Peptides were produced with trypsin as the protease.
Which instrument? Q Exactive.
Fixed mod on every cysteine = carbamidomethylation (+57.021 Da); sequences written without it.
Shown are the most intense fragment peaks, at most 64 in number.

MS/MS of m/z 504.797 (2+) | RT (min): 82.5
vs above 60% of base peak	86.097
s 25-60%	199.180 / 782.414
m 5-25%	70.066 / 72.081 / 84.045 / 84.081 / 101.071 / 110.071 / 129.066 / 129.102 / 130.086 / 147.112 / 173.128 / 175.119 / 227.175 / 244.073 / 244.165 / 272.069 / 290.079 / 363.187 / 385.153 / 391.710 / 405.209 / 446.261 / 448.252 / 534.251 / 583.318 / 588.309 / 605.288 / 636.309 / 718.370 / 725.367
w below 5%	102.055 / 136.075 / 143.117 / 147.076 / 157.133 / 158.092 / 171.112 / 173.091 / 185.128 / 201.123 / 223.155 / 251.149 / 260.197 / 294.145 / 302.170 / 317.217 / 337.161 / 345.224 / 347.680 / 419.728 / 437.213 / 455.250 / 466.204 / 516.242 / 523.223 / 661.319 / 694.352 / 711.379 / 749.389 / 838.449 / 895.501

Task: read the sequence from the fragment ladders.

The precursor ion (m/z 504.797, charge 2+) has a neutral mass of 1007.579 Da.

The y ions, taken from the C-terminus, build up from water plus a proton (19.018):
y1 147.112: +128.094 = K
y2 260.197: +113.085 = L/I
y3 317.217: +57.020 = G
y4 446.261: +129.044 = E
y5 583.318: +137.057 = H
y6 711.379: +128.061 = Q
y7 782.414: +71.035 = A
y8 895.501: +113.087 = L/I
Mass difference, last y ion to MH+: 113.09 = L/I

b ladder, read from the N-terminal end, beginning with a proton (1.007):
b2 227.175: +226.168 = tentatively L/I + L/I
b 749.389: +522.214 = an unassigned stretch
Gap between the last b ion and the whole peptide (MH+, less water): 241.19 = a gap that may be K + L/I (this step gives no order)

It matches LLAQHEGIK, which is 1007.576 Da by calculation. Telling L from I takes more than these masses.

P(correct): 99%
Fragment matches:
y1	147.112
y2	260.197
y3	317.217
y4	446.261
y5	583.318
y6	711.379
y7	782.414
y7++	391.710
y8	895.501
y8++	448.252
b2	227.175
b7	749.389
y1-H2O	129.102
y1-NH3	130.086
y6-NH3	694.352
y6-NH3++	347.680
a2	199.180
int GI-CO	143.117
int LA-CO	157.133
int GI	171.112
int LA	185.128
int AQH	337.161
int HEGI	437.213
int AQHE	466.204
imm E-H2O	84.045
imm K-NH3	84.081
imm L/I	86.097
imm Q	101.071
imm E	102.055
imm H	110.071
Likely also present: ECLAETER/2 at m/z 504.23, with y1 175.119, b2 290.079, y3 405.209, y4 534.251, y5 605.288, y6 718.370